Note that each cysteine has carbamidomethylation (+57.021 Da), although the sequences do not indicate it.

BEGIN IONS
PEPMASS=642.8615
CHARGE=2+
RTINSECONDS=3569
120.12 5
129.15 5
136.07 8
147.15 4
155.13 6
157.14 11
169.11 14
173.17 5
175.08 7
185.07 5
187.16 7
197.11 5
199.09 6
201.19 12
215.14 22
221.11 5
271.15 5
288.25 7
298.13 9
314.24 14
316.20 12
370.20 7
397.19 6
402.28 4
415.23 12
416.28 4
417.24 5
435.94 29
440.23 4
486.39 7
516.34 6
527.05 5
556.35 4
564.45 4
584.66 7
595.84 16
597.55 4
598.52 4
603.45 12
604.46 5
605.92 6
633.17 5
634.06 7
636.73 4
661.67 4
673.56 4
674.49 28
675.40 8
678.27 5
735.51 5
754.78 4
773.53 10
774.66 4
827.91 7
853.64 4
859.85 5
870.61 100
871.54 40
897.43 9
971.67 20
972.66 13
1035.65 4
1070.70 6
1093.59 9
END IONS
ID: VDVTPVASVELR - very strong
PTMs: none; Chemical formula: C56H97N15O19; Matched intensity: 65%; Bond coverage: 10 of 11; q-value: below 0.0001; Source protein: NUP210 Ig-like domain-containing protein (TGME49_297745, S8GJZ6); Position in protein: 2590-2601; Organism: Toxoplasma gondii; Neutral mass: 1283.708 Da; Stretches of unproven order: V1-D2
Peak assignments: 175.08 -> y1, 288.25 -> y2, 417.24 -> y3, 516.34 -> y4, 603.45 -> y5, 674.49 -> y6, 773.53 -> y7, 870.61 -> y8, 435.94 -> y8(2+), 971.67 -> y9, 486.39 -> y9(2+), 1070.70 -> y10, 215.14 -> b2, 314.24 -> b3, 415.23 -> b4, 157.14 -> y1-H2O, 271.15 -> y2-NH3, 853.64 -> y8-NH3, 197.11 -> b2-H2O, 397.19 -> b4-H2O, 1093.59 -> b11-NH3, 187.16 -> a2, 634.06 -> precursor-H2O(2+), 416.28 -> b4 isotope, 604.46 -> y5 isotope, 675.40 -> y6 isotope, 774.66 -> y7 isotope, 871.54 -> y8 isotope, 972.66 -> y9 isotope

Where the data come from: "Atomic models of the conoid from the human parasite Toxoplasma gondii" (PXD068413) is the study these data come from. The sample material stems from Toxoplasma gondii. Enzymatic digestion was performed using trypsin. Instrument = Orbitrap Eclipse. Fragment m/z values are accurate only to about 0.5.